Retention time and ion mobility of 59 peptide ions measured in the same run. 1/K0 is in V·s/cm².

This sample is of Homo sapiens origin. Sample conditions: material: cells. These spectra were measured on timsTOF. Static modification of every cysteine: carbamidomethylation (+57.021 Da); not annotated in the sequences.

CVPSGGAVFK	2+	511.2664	25.5	0.852
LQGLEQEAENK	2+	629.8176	18.5	0.942
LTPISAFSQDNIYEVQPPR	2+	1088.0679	69.5	1.222
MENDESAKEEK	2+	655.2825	6.5	0.977
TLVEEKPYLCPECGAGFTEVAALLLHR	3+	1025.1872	82.6	1.127
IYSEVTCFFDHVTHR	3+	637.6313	60.9	0.889
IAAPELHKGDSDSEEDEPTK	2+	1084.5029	15.7	1.222
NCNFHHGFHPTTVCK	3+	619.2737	10.5	0.865
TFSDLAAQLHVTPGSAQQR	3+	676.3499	53.0	0.872
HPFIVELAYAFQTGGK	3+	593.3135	79.3	0.888
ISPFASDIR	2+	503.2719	44.0	0.865
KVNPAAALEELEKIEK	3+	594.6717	59.9	0.940
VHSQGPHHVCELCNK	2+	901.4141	7.2	1.119
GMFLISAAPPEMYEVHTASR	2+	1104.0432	69.0	1.259
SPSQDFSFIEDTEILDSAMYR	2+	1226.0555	85.0	1.295
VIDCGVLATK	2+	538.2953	29.5	0.884
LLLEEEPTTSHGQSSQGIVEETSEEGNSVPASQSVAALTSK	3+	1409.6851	58.3	1.212
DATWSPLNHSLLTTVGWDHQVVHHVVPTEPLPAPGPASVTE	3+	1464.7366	77.6	1.237
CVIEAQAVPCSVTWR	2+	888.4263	54.1	1.108
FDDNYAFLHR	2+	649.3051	40.9	0.975
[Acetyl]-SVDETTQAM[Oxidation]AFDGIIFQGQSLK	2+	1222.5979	79.6	1.298
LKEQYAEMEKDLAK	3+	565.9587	26.6	0.870
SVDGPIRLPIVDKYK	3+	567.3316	49.1	0.853
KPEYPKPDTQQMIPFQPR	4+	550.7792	42.5	0.863
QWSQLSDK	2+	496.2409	19.5	0.835
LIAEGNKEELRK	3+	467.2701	9.0	0.797
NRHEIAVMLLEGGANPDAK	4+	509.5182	44.7	0.879
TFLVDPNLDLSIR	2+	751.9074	77.0	1.038
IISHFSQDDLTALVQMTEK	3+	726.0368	72.9	0.997
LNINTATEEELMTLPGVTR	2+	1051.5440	75.8	1.210
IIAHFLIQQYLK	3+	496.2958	65.3	0.807
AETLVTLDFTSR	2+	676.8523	60.9	0.972
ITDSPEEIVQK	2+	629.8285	28.3	0.937
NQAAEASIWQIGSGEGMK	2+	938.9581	56.5	1.118
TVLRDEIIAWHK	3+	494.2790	40.6	0.815
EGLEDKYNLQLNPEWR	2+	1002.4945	56.1	1.161
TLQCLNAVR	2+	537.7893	26.6	0.873
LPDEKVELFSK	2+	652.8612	40.0	0.982
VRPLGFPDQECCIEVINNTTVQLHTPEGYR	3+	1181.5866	64.2	1.160
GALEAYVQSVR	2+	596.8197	44.0	0.949
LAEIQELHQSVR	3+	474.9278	28.4	0.822
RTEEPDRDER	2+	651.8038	6.2	0.961
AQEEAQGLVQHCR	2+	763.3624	11.9	1.069
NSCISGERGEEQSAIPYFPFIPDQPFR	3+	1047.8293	81.7	1.055
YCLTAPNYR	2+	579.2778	32.3	0.895
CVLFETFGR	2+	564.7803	57.5	0.880
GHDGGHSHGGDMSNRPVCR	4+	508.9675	6.6	0.805
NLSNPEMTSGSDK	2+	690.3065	15.0	0.960
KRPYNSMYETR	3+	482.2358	8.5	0.771
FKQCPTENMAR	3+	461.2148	10.7	0.767
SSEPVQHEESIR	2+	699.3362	9.0	0.952
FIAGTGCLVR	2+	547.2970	38.2	0.888
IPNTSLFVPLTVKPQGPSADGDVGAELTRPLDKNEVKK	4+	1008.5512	62.8	1.173
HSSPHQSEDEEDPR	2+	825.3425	6.5	1.032
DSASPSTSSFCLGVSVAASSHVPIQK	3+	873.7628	58.8	1.119
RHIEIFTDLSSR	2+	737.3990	35.7	1.024
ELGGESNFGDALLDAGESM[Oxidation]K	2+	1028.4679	61.0	1.202
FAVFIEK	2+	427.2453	47.3	0.769
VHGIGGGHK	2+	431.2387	4.5	0.789